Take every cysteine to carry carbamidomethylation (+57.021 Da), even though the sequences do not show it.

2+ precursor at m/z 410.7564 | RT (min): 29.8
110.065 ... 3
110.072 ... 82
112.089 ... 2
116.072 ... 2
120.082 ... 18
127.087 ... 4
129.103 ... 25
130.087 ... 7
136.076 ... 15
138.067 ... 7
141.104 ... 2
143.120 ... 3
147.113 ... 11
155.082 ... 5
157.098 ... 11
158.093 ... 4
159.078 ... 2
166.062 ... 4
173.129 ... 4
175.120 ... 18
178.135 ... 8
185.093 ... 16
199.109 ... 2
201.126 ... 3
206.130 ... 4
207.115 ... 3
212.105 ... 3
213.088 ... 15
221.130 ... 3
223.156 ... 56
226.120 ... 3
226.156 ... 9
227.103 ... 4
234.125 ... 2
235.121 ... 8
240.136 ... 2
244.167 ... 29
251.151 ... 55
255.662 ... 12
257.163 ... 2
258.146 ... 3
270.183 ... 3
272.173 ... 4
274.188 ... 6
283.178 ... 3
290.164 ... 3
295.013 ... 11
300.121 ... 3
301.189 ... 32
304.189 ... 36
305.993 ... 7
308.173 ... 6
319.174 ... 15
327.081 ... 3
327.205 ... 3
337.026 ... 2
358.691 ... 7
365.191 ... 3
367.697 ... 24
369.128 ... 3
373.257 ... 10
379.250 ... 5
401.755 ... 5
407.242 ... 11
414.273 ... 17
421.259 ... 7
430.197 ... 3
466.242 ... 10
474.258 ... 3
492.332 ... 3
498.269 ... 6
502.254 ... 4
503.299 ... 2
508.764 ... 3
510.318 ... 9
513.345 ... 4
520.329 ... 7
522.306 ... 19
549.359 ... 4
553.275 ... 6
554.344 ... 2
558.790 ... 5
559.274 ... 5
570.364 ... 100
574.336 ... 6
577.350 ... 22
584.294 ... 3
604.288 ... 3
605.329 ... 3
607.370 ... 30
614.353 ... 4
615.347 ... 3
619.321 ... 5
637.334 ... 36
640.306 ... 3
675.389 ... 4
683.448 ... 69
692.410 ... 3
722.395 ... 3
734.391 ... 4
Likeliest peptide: HLGVLGPK
How sure: very high, 99%
Modified residues: none; Calculated mass: 819.4967 Da; Share of listed intensity explained: 54%; Bond coverage: 7 of 7; Protein match: SID1 transmembrane family member 2 (SIDT2, Q8NBJ9); Location: 19-26; Organism: Homo sapiens
Peaks accounted for:
110.072: immonium H
127.087: GP-CO internal
129.103: y1-H2O
130.087: y1-NH3
147.113: y1
155.082: GP internal
157.098: GV internal
223.156: a2
226.156: y2-H2O
244.167: y2
251.151: b2
270.183: LGV internal
283.178: y3-H2O
290.164: b3-H2O
301.189: y3
308.173: b3
327.205: GVLG internal
379.250: a4
401.755: parent-H2O++
407.242: b4
414.273: y4
492.332: a5
513.345: y5
520.329: b5
570.364: y6
577.350: b6
683.448: y7

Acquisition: The biological material was derived from Homo sapiens. Fragmentation type: HCD.